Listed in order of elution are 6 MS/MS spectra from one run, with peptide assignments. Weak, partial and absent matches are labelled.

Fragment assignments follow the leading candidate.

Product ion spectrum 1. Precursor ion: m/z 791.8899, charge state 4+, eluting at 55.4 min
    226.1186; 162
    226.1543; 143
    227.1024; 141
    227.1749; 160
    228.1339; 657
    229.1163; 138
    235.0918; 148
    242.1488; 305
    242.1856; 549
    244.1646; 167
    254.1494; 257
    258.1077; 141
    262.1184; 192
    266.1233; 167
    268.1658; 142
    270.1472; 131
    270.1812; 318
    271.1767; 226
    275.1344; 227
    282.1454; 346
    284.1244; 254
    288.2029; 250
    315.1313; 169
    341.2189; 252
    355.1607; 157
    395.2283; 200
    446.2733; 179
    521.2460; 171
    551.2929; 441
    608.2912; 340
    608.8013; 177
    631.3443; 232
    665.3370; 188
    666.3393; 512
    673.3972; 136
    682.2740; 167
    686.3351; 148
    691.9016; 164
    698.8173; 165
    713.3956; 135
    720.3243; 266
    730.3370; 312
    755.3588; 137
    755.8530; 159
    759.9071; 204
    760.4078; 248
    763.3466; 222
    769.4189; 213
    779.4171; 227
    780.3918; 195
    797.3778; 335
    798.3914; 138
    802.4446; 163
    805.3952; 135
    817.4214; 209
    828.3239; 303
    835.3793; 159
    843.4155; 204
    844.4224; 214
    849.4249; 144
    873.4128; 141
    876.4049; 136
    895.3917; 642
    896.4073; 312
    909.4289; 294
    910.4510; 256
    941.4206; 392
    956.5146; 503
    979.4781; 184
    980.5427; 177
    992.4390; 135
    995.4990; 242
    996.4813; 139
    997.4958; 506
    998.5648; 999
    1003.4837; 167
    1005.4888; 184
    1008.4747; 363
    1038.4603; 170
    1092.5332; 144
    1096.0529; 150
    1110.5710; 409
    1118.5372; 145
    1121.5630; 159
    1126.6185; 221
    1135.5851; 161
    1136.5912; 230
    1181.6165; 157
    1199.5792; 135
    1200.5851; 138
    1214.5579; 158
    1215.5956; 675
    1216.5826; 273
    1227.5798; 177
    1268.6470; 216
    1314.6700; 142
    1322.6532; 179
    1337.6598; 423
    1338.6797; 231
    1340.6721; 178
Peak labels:
288.2029: y2
446.2733: y4
673.3972: y6
802.4446: y7
998.5648: y9
1126.6185: y10
759.9071: y14²⁺
817.4214: y15²⁺
910.4510: y17²⁺
995.4990: y19²⁺
979.4781: y27³⁺
229.1163: b2
755.3588: b21³⁺
271.1767: y2-NH3
980.5427: y9-H2O
1214.5579: b11-H2O
760.4078: y14²⁺ 13C
Ranking:
1) Q(+0.98)VMVYTHDSIGLGEDGPTHQPVEQVASLR: weak, 45%
2) QVMVYTHDSIGLGEDGPTHQPVEQVASLR via the M+1 peak: very weak, 35%
3) something else: very weak, 20%
Either deamidation, or the instrument picked a heavier isotope.

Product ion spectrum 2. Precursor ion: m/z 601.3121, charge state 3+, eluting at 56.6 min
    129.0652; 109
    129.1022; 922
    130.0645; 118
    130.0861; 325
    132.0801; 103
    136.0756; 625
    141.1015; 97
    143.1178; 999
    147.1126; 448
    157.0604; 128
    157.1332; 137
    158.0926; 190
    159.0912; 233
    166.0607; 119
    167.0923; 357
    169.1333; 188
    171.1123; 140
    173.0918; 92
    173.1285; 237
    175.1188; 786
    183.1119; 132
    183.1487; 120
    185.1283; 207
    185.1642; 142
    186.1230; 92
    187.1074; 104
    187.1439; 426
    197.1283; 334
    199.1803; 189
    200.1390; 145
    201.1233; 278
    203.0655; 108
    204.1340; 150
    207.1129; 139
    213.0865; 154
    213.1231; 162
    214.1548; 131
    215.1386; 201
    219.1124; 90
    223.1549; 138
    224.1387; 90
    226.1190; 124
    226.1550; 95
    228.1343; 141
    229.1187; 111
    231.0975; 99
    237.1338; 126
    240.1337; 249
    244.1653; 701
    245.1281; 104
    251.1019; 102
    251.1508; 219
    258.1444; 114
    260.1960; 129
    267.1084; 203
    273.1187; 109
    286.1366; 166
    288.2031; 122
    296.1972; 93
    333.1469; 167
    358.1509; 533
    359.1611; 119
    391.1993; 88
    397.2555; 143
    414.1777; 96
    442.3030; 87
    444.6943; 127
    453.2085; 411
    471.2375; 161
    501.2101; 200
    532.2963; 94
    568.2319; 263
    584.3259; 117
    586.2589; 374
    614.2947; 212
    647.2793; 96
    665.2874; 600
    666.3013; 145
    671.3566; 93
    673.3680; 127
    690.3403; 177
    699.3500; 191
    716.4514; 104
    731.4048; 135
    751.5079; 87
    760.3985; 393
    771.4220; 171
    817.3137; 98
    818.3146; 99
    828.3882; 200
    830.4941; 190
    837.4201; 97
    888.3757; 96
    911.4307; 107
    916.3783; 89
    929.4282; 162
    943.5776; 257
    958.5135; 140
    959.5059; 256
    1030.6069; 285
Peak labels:
147.1126: y1
260.1960: y2
397.2555: y3
673.3680: y5
760.3985: y6
358.1509: b2
471.2375: b3
586.2589: b4
699.3500: b5
828.3882: b6
929.4282: b7
129.1022: y1-H2O
130.0861: y1-NH3
911.4307: b7-H2O
136.0756: Y immonium
Ranking:
1) (+57.02)-YHLDIETLSFEHLK: very weak, 25%
2) YH(+57.02)LDIETLSFEHLK: very weak, 10%
3) something else: moderate, 65%
Positional isomers that this scan does not fully resolve.

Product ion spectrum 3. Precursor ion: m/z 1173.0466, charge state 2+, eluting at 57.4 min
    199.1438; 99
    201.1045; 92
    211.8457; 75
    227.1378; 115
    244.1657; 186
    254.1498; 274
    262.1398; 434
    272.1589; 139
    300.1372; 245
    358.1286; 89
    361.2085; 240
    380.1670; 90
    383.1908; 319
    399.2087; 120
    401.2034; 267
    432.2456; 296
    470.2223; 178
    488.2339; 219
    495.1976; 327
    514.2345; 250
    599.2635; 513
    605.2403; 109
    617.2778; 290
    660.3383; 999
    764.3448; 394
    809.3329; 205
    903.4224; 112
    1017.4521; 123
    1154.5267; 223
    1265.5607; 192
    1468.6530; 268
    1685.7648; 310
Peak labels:
262.1398: y2
361.2085: y3
432.2456: y4
660.3383: y6
903.4224: y8
1154.5267: y10
1468.6530: y12
272.1589: b2
401.2034: b3
488.2339: b4
617.2778: b5
764.3448: b6
1685.7648: b13
1265.5607: y11-NH3
254.1498: b2-H2O
383.1908: b3-H2O
470.2223: b4-H2O
599.2635: b5-H2O
244.1657: a2
300.1372: PMA internal
380.1670: QHN internal
399.2087: PMAV internal
495.1976: HNQD internal
514.2345: PMAVD internal
Ranking:
1) (+57.02)-ITESEFLWQHNQDPMAVDK: moderate, 75%
2) something else: very weak, 25%

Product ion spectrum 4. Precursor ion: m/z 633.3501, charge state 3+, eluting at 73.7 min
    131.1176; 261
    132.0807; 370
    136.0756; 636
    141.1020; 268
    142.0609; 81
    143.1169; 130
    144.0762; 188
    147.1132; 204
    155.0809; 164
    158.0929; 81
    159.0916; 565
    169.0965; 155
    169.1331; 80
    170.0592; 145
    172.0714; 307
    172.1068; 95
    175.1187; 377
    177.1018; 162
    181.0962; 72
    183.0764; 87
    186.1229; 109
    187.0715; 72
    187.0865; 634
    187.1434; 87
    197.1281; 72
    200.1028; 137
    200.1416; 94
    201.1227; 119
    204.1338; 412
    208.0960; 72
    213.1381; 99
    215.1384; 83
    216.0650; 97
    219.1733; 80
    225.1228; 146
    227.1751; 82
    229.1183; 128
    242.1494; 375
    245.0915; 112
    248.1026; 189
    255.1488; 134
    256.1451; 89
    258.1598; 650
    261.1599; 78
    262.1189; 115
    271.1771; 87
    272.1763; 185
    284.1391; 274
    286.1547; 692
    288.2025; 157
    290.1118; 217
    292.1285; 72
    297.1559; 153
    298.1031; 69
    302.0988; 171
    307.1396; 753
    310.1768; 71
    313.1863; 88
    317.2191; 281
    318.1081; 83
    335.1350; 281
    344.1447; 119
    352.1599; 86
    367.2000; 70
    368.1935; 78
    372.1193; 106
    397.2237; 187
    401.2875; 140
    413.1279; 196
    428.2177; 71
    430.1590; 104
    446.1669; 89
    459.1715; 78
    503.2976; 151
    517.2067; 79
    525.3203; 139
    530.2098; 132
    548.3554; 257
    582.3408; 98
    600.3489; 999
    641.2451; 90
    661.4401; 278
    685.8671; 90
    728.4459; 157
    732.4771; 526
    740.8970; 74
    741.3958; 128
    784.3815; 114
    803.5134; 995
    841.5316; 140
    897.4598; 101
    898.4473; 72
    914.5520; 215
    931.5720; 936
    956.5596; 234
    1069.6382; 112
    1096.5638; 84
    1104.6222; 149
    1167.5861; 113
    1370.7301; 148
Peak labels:
147.1132: y1
204.1338: y2
317.2191: y3
503.2976: y4
600.3489: y5
728.4459: y6
841.5316: y7
956.5596: y8
1069.6382: y9
1370.7301: y12
685.8671: y12²⁺
286.1547: b2
186.1229: y2-H2O
740.8970: y13-H2O²⁺
258.1598: a2
302.0988: ADD internal
313.1863: LQA internal
344.1447: DDI internal
397.2237: PWL internal
430.1590: QADD internal
459.1715: DDID internal
525.3203: LKPW internal
159.0916: W immonium
741.3958: y13-H2O²⁺ 13C
Ranking:
1) VWLQADDIDLKPWLGK via the M+1 peak: strong, 90%
Calculated monoisotopic mass: 1896.0145 Da
Matched intensity: 30%
Bond coverage: 11 of 15
Taxon: Escherichia coli

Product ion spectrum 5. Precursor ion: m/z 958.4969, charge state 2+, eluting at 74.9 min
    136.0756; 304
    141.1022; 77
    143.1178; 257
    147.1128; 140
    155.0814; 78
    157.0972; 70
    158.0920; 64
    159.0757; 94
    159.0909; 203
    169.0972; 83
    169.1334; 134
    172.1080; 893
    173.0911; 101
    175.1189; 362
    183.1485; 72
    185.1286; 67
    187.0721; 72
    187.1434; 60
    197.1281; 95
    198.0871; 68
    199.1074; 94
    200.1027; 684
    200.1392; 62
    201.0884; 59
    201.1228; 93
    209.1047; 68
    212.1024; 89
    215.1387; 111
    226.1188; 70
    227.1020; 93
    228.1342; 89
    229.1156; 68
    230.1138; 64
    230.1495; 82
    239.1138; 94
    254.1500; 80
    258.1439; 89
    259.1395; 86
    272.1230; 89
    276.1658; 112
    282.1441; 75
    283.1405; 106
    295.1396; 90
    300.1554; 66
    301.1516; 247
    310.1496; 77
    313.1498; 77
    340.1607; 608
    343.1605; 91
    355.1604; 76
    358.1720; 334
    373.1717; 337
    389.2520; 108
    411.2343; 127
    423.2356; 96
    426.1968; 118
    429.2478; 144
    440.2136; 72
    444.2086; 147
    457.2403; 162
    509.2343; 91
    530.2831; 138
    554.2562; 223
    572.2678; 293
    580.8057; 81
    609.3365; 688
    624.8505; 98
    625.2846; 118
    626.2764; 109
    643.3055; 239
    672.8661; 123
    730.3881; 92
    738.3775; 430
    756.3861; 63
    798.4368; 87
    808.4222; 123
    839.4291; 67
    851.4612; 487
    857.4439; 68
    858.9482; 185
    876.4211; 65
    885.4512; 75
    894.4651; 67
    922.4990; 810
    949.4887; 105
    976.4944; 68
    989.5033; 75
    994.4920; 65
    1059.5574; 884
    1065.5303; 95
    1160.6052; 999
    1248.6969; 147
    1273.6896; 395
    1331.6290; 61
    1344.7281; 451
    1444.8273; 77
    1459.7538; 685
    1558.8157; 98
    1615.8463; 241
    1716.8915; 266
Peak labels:
175.1189: y1
276.1658: y2
389.2520: y3
609.3365: y5
738.3775: y6
851.4612: y7
922.4990: y8
1059.5574: y9
530.2831: y9²⁺
1160.6052: y10
580.8057: y10²⁺
1273.6896: y11
1344.7281: y12
672.8661: y12²⁺
1459.7538: y13
1558.8157: y14
1615.8463: y15
808.4222: y15²⁺
1716.8915: y16
858.9482: y16²⁺
894.4651: y17²⁺
200.1027: b2
301.1516: b3
358.1720: b4
457.2403: b5
572.2678: b6
643.3055: b7
756.3861: b8
857.4439: b9
994.4920: b10
1065.5303: b11
158.0920: y1-NH3
259.1395: y2-NH3
283.1405: b3-H2O
340.1607: b4-H2O
554.2562: b6-H2O
839.4291: b9-H2O
172.1080: a2
429.2478: a5
949.4887: prec-H2O²⁺
155.0814: AT-H2O internal
157.0972: GV internal
159.0757: TG internal
173.0911: AT internal
185.1286: AL internal
187.0721: DA internal
187.1434: LT-CO internal
197.1281: LT-H2O internal
209.1047: HA internal
212.1024: ATG-H2O internal
215.1387: LT internal
230.1138: ATG internal
239.1138: TH internal
258.1439: TGV internal
272.1230: GVD internal
300.1554: DAL internal
310.1496: THA internal
343.1605: GVDA internal
373.1717: TGVD internal
423.2356: ALTH internal
136.0756: Y immonium
Ranking:
1) (+57.02)-AATGVDALTHAIEGYITR: weak, 55%
2) something else: weak, 45%

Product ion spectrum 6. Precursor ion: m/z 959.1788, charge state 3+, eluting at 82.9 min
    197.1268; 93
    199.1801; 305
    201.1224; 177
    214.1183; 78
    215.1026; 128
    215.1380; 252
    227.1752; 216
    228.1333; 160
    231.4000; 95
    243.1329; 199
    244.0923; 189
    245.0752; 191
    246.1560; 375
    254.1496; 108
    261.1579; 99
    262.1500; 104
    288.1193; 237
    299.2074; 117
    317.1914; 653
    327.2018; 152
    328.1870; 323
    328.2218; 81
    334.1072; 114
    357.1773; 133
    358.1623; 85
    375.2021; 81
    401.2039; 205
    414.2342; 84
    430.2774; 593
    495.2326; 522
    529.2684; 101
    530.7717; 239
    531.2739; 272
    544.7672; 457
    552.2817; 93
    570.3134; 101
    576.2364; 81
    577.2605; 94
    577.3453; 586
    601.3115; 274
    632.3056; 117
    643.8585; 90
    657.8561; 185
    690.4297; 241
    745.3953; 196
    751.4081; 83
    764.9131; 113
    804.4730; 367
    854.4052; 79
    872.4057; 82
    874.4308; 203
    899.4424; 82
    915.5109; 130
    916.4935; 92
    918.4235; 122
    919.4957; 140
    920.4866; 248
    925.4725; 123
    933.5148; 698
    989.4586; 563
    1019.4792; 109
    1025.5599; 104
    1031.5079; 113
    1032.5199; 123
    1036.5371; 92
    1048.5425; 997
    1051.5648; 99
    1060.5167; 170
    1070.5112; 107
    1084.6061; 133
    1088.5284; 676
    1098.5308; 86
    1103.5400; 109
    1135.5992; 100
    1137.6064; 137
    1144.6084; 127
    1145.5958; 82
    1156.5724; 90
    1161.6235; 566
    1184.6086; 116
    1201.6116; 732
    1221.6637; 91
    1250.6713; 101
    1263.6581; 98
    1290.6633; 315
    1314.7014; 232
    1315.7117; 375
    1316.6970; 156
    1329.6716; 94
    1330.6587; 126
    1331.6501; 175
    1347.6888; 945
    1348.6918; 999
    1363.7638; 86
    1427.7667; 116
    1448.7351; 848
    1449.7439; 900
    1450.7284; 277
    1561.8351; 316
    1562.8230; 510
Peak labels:
246.1560: y2
317.1914: y3
430.2774: y4
577.3453: y5
690.4297: y6
804.4730: y7
933.5148: y8
1048.5425: y9
1161.6235: y10
1290.6633: y11
1347.6888: y12
1448.7351: y13
299.2074: b2
414.2342: b3
632.3056: b5
745.3953: b6
874.4308: b7
989.4586: b8
495.2326: b8²⁺
1088.5284: b9
544.7672: b9²⁺
1201.6116: b10
601.3115: b10²⁺
1314.7014: b11
657.8561: b11²⁺
1427.7667: b12
764.9131: b13²⁺
915.5109: y8-H2O
916.4935: y8-NH3
1031.5079: y9-NH3
1144.6084: y10-NH3
1329.6716: y12-H2O
1330.6587: y12-NH3
1070.5112: b9-H2O
1137.6064: b10-CH4SO
197.1268: IT-H2O internal
199.1801: LI-CO internal
215.1026: DV internal
215.1380: IT internal
227.1752: LI internal
228.1333: NL internal
243.1329: LE internal
244.0923: EN internal
245.0752: ED internal
261.1579: LF internal
288.1193: TGE internal
328.1870: DVL internal
328.2218: IIT internal
334.1072: DM(+15.99)A internal
357.1773: ENL internal
358.1623: LED internal
375.2021: NLF internal
401.2039: ITGE internal
1032.5199: y9-NH3 13C
1315.7117: b11 13C
1348.6918: y12 13C
1449.7439: y13 13C
Ranking:
1) (+57.02)-LKDM(+15.99)ALEDVLIITGELDENLFLAAR: very weak, 35%
2) LK(+57.02)DM(+15.99)ALEDVLIITGELDENLFLAAR: very weak, 30%
3) something else: very weak, 35%
Positional isomers that this scan does not fully resolve.

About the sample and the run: Sample source (organism): Escherichia coli. Proteins were cut into peptides with trypsin. Peptides were fragmented with HCD and the spectra were recorded on Q Exactive.